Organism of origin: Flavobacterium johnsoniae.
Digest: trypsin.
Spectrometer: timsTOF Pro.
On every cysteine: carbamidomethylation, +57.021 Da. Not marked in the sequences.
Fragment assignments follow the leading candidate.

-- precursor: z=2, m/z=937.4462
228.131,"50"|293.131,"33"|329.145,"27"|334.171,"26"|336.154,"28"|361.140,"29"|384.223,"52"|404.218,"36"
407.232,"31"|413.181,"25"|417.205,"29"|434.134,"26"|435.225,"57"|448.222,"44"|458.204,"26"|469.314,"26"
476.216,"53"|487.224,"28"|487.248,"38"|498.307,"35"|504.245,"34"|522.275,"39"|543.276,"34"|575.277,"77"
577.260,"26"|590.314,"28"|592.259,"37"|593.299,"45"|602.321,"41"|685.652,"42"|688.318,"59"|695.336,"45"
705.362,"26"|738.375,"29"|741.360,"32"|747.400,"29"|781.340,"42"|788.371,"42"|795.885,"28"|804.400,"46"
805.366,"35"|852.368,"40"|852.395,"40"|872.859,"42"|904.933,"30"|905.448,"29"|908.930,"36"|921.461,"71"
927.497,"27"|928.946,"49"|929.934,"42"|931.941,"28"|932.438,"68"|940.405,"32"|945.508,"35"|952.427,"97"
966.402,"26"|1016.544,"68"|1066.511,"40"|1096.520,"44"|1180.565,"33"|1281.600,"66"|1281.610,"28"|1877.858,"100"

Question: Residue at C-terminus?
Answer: K, lysine.

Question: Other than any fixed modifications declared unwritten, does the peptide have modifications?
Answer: Yes, it carries oxidation on M11.

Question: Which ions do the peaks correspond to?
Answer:
ion	m/z
b3	336.15
a4	407.23
b4	435.23
int NITM(+15.99)	476.22
b5-18	504.25
b6-18	575.28
y5	592.26
b6	593.30
y6-17	688.32
y7	852.37
precursor-64^2+	905.45
b9	921.46
precursor-17^2+	928.95
y9	1066.51
y10	1180.57
y11	1281.60

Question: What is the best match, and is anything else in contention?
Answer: STFVSATNITM(+15.99)LNDSEK
Est. probability: 0.99

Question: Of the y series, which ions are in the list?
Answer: y5, y7, y9, y10 and y11.

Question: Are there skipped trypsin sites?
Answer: It has none.

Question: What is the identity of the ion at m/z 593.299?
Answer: You are looking at b6 at m/z 593.299, which corresponds to the first 6 residues (STFVSA), charge 1+.

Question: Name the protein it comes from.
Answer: T9SS C-terminal target domain-containing protein (SAMN05444388_104392, A0A1M5N246), residues 290 to 306.